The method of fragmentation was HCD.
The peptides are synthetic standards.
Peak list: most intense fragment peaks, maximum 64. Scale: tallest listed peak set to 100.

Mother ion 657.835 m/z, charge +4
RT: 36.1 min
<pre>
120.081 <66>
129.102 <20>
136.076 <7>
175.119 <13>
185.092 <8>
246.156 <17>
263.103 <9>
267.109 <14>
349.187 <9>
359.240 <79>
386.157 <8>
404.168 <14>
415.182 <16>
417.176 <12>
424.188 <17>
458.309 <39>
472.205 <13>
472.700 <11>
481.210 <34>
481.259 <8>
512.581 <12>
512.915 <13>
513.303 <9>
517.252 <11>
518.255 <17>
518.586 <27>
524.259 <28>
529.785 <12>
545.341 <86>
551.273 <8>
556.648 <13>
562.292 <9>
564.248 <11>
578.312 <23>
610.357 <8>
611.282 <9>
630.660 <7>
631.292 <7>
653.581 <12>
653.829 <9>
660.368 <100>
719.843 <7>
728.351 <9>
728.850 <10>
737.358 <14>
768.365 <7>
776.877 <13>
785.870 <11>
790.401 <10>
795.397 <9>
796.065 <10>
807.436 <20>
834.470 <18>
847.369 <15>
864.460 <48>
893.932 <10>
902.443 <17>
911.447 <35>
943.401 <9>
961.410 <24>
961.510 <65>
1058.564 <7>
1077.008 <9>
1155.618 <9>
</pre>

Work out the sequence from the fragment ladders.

Since the precursor at m/z 657.835 has charge 4+, its neutral mass is 2627.311 Da.

y series | from C-terminus | start H2O + H+ (19.018):
y1 175.119: +156.101 = R
y2 246.156: +71.037 = A
y3 359.240: +113.084 = L/I
y4 458.309: +99.069 = V
y5 545.341: +87.032 = S
y6 660.368: +115.027 = D
y7 807.436: +147.068 = F
y8 864.460: +57.024 = G
y9 961.510: +97.050 = P
y10 1058.564: +97.054 = P
y11 1155.618: +97.054 = P
Going from the last y ion to the whole peptide (MH+): 1472.70 = an unresolved gap

The b ions, taken from the N-terminus, build up from a proton (1.007):
b2 267.109: +266.102 = a gap consistent with E + H
b3 404.168: +137.059 = H
b4 517.252: +113.084 = L/I
b5 631.292: +114.040 = N
b7 847.369: +216.077 = a gap consistent with D + T, or E + S
b8 961.410: +114.041 = N

Joining the ladders at b 961.410 and y 1155.618: 512.30 = an unresolved gap

Putting the steps together: {266.102}HLN{216.077}N{512.30}PPPGFDSVLAR. This is not a full sequence. L = Leu or Ile.

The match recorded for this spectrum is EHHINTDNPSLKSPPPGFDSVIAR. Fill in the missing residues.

EH weighs 266.102, for the gap of 266.102.
TD weighs 216.075, for the gap of 216.077.
PSLKS weighs 512.296, for the gap of 512.30.
Peptide mass: 2627.309 Da (calculated).

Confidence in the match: 99%
Marked peaks:
y6: 660.368
y5: 545.341
y3: 359.240
immonium F: 120.081
y9: 961.510
y8: 864.460
y4: 458.309
b17++: 911.447
b8++: 481.210
b14+++: 524.259
b8: 961.410
y11++: 578.312
y7: 807.436
y2: 246.156
b17-H2O++: 902.443
b7++: 424.188
b7-H2O++: 415.182
b7: 847.369
b3: 404.168
b13++: 737.358
b2: 267.109
y1: 175.119
b8-H2O++: 472.205
b14-H2O++: 776.877
y16+++: 556.648
int PGFD: 417.176
prec-NH3++++: 653.581
y10++: 529.785
b4: 517.252
b10-H2O++: 564.248
b8-NH3++: 472.700
b13-NH3++: 728.850
int FD: 263.103
int PSLKS: 513.303
int PPPGFD: 611.282
int PPPG: 349.187
b8-H2O: 943.401
prec-NH3++++ 13C: 653.829
y11: 1155.618
b13-H2O++: 728.351
b20-H2O++: 1077.008
b3-H2O: 386.157
int PS: 185.092
int PSLKSP: 610.357
y9++: 481.259
y10: 1058.564
b5: 631.292